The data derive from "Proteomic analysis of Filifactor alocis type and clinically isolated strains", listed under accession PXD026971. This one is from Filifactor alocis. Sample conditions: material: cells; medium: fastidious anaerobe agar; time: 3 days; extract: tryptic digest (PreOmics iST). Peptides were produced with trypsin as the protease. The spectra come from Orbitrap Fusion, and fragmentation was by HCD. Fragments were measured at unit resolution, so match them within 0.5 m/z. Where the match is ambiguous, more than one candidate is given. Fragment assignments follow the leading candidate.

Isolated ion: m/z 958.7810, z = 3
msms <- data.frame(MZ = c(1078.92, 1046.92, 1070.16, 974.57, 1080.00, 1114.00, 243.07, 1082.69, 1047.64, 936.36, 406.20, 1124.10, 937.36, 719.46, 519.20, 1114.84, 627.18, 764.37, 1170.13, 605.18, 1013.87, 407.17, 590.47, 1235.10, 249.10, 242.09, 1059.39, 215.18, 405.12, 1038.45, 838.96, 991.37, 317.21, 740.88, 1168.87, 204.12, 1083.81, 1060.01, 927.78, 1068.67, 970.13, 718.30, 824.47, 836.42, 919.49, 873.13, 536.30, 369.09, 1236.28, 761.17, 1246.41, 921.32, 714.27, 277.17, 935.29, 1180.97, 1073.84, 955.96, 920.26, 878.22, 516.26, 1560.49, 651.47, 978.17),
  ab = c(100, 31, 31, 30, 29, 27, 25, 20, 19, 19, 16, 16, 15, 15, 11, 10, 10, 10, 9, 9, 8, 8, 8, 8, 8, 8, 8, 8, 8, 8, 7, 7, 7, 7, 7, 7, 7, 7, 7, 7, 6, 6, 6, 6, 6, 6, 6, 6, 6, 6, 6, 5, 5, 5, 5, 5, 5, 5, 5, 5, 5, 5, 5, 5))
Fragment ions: y20^2 1078.92 | b20-H2O^2 1046.92 | y20-H2O^2 1070.16 | b2 243.07 | y8 936.36 | b3 406.20 | b4 519.20 | y5 627.18 | y6 764.37 | y23^2 1235.10 | a2 215.18 | y3 317.21 | y2 204.12 | b6 718.30
Assignment: IEYIQAPGTMEGGDVMM(ox)VGN(deam)HFYIGK
ID confidence: 25%
Other contenders: IEYIQAPGTMEGGDVM(ox)MVGN(deam)HFYIGK (25%); IEYIQAPGTM(ox)EGGDVMMVGN(deam)HFYIGK (20%); IEYIQAPGTM(ox)EGGDVMMVGNHFYIGK selected as M+1 (15%)